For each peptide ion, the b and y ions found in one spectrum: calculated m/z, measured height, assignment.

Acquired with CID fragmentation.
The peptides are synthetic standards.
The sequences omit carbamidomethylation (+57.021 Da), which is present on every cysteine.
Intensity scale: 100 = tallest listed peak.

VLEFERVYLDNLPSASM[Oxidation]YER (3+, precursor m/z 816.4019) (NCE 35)
304.162=1 (y2);386.668=1 (y6²⁺);467.225=3 (y3);478.711=34 (y8²⁺);489.271=1 (b4);535.253=2 (y9²⁺);
575.319=2 (b9²⁺);592.274=2 (y10²⁺);614.260=4 (y4);618.313=1 (b5);632.832=6 (b10²⁺);649.788=4 (y11²⁺);
689.854=33 (b11²⁺);701.292=10 (y5);706.330=4 (y12²⁺);746.396=100 (b12²⁺);772.329=11 (y6);774.414=4 (b6);
787.861=6 (y13²⁺);794.922=11 (b13²⁺);837.396=2 (y14²⁺);838.438=1 (b14²⁺);859.361=7 (y7);873.483=4 (b7);
915.446=2 (y15²⁺);917.473=3 (b16²⁺);956.414=97 (y8);990.990=2 (b17²⁺);1036.546=20 (b8);1053.502=4 (y17²⁺);
1069.498=4 (y9);1072.522=4 (b18²⁺);1118.023=11 (y18²⁺);1137.043=1 (b19²⁺);1149.630=4 (b9);1174.565=1 (y19²⁺);
1264.657=2 (b10);1378.700=4 (b11);1491.784=14 (b12)

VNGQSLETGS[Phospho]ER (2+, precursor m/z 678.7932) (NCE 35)
214.119=1 (b2);271.140=1 (b3);304.162=3 (y2);399.199=2 (b4);471.160=2 (y3);486.231=1 (b5);
528.181=4 (y4);543.727=1 (y9²⁺);572.238=3 (y10²⁺);599.315=4 (b6);629.229=100 (y5);728.357=3 (b7);
758.272=6 (y6);829.405=2 (b8);871.356=5 (y7);958.388=10 (y8);1143.468=4 (y10)

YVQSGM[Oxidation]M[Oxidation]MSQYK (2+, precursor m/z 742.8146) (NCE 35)
263.139=7 (b2);310.176=13 (y2);391.198=15 (b3);438.235=7 (y3);478.230=5 (b4);504.203=2 (y8²⁺);
525.267=22 (y4);535.251=2 (b5);547.719=1 (y9²⁺);611.749=100 (y10²⁺);656.307=9 (y5);661.283=8 (y11²⁺);
682.286=4 (b6);803.343=9 (y6);829.322=3 (b7);950.378=11 (y7);960.362=10 (b8);1007.399=29 (y8);
1047.394=6 (b9);1094.432=71 (y9);1175.453=17 (b10);1222.490=16 (y10);1321.558=1 (y11);1338.516=12 (b11)

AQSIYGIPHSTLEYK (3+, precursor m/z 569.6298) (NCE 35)
200.103=5 (b2);287.135=1 (b3);310.176=4 (y2);487.751=5 (y8²⁺);544.293=2 (y9²⁺);552.303=2 (y4);
654.335=24 (y11²⁺);699.357=2 (b13²⁺);710.877=19 (y12²⁺);754.393=100 (y13²⁺);877.441=1 (y7);974.494=4 (y8)

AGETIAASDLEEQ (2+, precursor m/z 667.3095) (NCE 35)
258.108=9 (b3);276.119=7 (y2);359.156=4 (b4);405.162=7 (y3);472.240=23 (b5);518.246=10 (y4);
543.277=25 (b6);614.314=86 (b7);633.273=38 (y5);701.346=26 (b8);720.305=100 (y6);791.342=40 (y7);
816.373=11 (b9);862.379=82 (y8);929.457=14 (b10);975.463=6 (y9);1058.500=28 (b11);1076.511=3 (y10);
1187.543=25 (b12)

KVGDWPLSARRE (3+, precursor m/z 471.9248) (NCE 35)
228.171=1 (b2);400.219=7 (b4);414.738=4 (y7²⁺);507.778=100 (y8²⁺);565.291=2 (y9²⁺);593.802=100 (y10²⁺);
633.857=1 (b11²⁺);643.336=37 (y11²⁺)

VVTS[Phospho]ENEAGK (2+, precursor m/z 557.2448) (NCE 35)
199.144=29 (b2);204.134=6 (y2);275.171=10 (y3);300.192=9 (b3);404.214=4 (y4);458.176=67 (y8²⁺);
467.190=1 (b4);507.711=24 (y9²⁺);518.257=17 (y5);596.233=4 (b5);647.299=6 (y6);710.276=3 (b6);
814.298=18 (y7);839.318=6 (b7);910.355=4 (b8);915.346=100 (y8);967.377=2 (b9);1014.414=2 (y9)

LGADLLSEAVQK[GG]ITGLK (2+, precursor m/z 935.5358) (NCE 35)
317.218=13 (y3);357.177=13 (b4);418.266=30 (y4);470.261=19 (b5);531.350=20 (y5);583.345=16 (b6);
600.851=1 (y10²⁺);644.367=5 (y11²⁺);670.377=6 (b7);700.909=4 (y12²⁺);726.906=2 (b13²⁺);757.451=17 (y13²⁺);
773.488=40 (y6);777.430=1 (b14²⁺);799.420=12 (b8);814.965=6 (y14²⁺);850.483=8 (y15²⁺);862.483=7 (b16²⁺);
870.457=19 (b9);878.994=40 (y16²⁺);901.547=54 (y7);969.525=14 (b10);1000.615=46 (y8);1071.652=55 (y9);
1097.584=14 (b11);1200.695=34 (y10);1287.727=100 (y11);1339.722=12 (b12);1400.811=29 (y12);1452.806=16 (b13);
1513.895=4 (y13);1553.853=12 (b14);1610.875=3 (b15);1723.959=5 (b16)

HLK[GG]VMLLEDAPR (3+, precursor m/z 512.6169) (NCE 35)
175.119=6 (y1);229.622=1 (y4²⁺);247.148=1 (b3²⁺);251.150=6 (b2);272.172=12 (y2);294.143=4 (y5²⁺);
296.682=2 (b4²⁺);343.209=20 (y3);350.685=18 (y6²⁺);362.202=13 (b5²⁺);407.227=9 (y7²⁺);418.744=49 (b6²⁺);
458.236=78 (y4);472.747=8 (y8²⁺);475.286=77 (b7²⁺);493.288=37 (b3);522.281=2 (y9²⁺);539.807=34 (b8²⁺);
587.278=100 (y5);592.357=12 (b4);597.321=16 (b9²⁺);632.840=9 (b10²⁺);643.350=11 (y10²⁺);681.366=4 (b11²⁺);
699.892=2 (y11²⁺);700.362=45 (y6);723.397=10 (b5);813.446=9 (y7);836.481=21 (b6);949.565=6 (b7)

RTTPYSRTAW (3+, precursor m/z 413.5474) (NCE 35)
129.582=2 (b2²⁺);205.097=28 (y1);228.632=11 (b4²⁺);258.156=2 (b2);276.134=2 (y2);310.164=15 (b5²⁺);
353.680=6 (b6²⁺);359.204=15 (b3);377.182=2 (y3);392.193=7 (y6²⁺);431.730=16 (b7²⁺);440.719=8 (y7²⁺);
456.257=8 (b4);482.254=8 (b8²⁺);517.773=100 (b9²⁺);533.283=6 (y4);619.320=5 (b5);620.315=36 (y5);
783.378=2 (y6)

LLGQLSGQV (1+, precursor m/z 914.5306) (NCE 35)
303.166=1 (y3);390.198=4 (y4);412.255=12 (b4);503.282=22 (y5);525.340=27 (b5);612.372=20 (b6);
631.341=6 (y6);669.393=16 (b7);688.362=37 (y7);797.452=100 (b8);801.446=4 (y8)

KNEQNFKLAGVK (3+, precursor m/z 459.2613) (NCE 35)
147.113=18 (y1);186.598=6 (b3²⁺);187.624=6 (y4²⁺);243.145=9 (b2);244.166=16 (y5²⁺);246.181=4 (y2);
250.627=1 (b4²⁺);303.203=11 (y3);308.213=13 (y6²⁺);372.188=22 (b3);374.240=34 (y4);381.182=3 (b6²⁺);
381.747=19 (y7²⁺);438.769=30 (y8²⁺);445.230=23 (b7²⁺);487.324=70 (y5);500.246=16 (b4);501.772=20 (b8²⁺);
502.798=70 (y9²⁺);537.291=14 (b9²⁺);565.801=62 (b10²⁺);567.319=100 (y10²⁺);614.289=22 (b5);615.419=87 (y6);
624.341=22 (y11²⁺);761.358=17 (b6);762.487=11 (y7);876.530=2 (y8);889.453=4 (b7);1004.589=2 (y9);
1133.631=2 (y10)